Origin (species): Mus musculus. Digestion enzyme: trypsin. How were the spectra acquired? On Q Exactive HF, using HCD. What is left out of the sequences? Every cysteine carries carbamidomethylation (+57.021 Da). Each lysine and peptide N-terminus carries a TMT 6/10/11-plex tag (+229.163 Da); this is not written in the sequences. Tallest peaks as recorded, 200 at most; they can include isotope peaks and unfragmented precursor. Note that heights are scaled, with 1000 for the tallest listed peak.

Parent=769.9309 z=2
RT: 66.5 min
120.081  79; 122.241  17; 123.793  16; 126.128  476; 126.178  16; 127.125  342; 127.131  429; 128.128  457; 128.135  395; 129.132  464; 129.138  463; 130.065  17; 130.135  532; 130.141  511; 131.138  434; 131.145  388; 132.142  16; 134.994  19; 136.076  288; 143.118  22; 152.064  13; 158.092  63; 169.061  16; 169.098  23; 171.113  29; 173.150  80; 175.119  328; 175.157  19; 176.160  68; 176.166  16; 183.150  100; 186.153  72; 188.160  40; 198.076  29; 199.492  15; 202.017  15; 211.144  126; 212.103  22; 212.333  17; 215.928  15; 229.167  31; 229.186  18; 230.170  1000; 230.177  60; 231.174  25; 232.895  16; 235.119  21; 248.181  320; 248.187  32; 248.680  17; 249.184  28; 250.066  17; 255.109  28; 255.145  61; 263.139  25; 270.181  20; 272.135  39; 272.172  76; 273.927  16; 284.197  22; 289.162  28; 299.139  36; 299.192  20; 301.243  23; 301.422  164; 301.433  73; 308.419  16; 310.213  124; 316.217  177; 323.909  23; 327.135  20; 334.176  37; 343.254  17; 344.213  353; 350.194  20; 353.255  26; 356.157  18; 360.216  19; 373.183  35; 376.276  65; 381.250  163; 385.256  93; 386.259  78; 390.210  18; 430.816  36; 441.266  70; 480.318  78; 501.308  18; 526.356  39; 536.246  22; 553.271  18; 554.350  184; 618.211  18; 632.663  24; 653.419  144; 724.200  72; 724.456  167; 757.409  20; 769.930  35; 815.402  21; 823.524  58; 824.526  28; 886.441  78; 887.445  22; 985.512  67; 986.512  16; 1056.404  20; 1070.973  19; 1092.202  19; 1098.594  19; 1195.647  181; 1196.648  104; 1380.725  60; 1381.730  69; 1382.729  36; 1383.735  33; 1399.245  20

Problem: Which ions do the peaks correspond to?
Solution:
| m/z | ion |
|---|---|
| 126.128 | tag reporter |
| 127.125 | tag reporter |
| 127.131 | tag reporter |
| 128.128 | tag reporter |
| 128.135 | tag reporter |
| 129.132 | tag reporter |
| 129.138 | tag reporter |
| 130.135 | tag reporter |
| 130.141 | tag reporter |
| 131.138 | tag reporter |
| 131.145 | tag reporter |
| 132.142 | tag reporter 13C |
| 136.076 | immonium Y |
| 158.092 | y1-NH3 |
| 175.119 | y1 |
| 230.170 | tag ion |
| 231.174 | tag ion 13C |
| 270.181 | internal VAV |
| 272.135 | y2-NH3 |
| 284.197 | internal LVA |
| 289.162 | y2 |
| 310.213 | internal PLV |
| 316.217 | a1 |
| 334.176 | internal AVY |
| 344.213 | b1 |
| 373.183 | y3-NH3 |
| 381.250 | internal PLVA |
| 390.210 | y3 |
| 441.266 | b2 |
| 480.318 | internal PLVAV |
| 526.356 | a3 |
| 536.246 | y4-NH3 |
| 553.271 | y4 |
| 554.350 | b3 |
| 653.419 | b4 |
| 724.456 | b5 |
| 769.930 | prec++ |
| 815.402 | y6 |
| 823.524 | b6 |
| 824.526 | b6 13C |
| 886.441 | y7 |
| 887.445 | y7 13C |
| 985.512 | y8 |
| 986.512 | y8 13C |
| 1098.594 | y9 |
| 1195.647 | y10 |
| 1196.648 | y10 13C |

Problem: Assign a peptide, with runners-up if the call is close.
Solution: NPLVAVYYTNR (near certain, 99%)

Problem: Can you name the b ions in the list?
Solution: b1, b2, b3, b4, b5 and b6.

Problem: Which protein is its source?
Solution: E3 ubiquitin-protein ligase CHIP (Stub1, Q9WUD1), residues 57 to 67.

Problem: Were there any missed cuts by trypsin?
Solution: No, none.